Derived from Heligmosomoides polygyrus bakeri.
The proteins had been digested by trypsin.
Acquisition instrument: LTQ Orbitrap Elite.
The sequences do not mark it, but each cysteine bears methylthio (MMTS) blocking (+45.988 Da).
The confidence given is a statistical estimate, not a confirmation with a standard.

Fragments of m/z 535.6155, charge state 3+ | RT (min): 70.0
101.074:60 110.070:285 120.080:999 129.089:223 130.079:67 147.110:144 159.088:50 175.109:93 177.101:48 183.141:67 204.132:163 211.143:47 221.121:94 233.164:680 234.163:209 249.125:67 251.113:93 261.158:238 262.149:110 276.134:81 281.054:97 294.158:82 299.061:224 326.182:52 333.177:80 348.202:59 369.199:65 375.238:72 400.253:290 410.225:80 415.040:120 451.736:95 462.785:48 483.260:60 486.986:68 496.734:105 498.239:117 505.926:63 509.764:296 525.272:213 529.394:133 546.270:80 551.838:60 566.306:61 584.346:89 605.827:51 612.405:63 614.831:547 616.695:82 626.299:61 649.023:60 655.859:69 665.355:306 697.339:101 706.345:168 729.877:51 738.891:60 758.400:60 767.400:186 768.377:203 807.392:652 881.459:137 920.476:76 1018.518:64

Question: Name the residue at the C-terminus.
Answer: R, arginine.

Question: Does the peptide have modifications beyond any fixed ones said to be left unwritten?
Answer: The answer is no.

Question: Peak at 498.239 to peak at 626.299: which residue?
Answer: The step is 128.060; glutamine (Q) has residue mass 128.059 and matches it.

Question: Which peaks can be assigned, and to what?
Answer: 369.20 = y3, 498.24 = y4, 626.30 = y5, 697.34 = y6, 768.38 = y7, 881.46 = y8, 1018.52 = y9, 509.76 = y9^2, 566.31 = y10^2, 614.83 = y11^2, 665.36 = y12^2, 738.89 = y13^2, 767.40 = y14^2, 276.13 = b3, 605.83 = y11-H2O^2, 758.40 = y14-H2O^2, 211.14 = internal PL, 249.13 = internal FT, 348.20 = internal PLH, 110.07 = imm. H, 120.08 = imm. F

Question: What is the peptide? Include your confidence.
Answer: AGFTPLHLAAQEGHR
P(correct): 99%
Other possibilities: none close

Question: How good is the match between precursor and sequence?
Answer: Compared with the calculated m/z (535.6146), the error amounts to +1.7 ppm.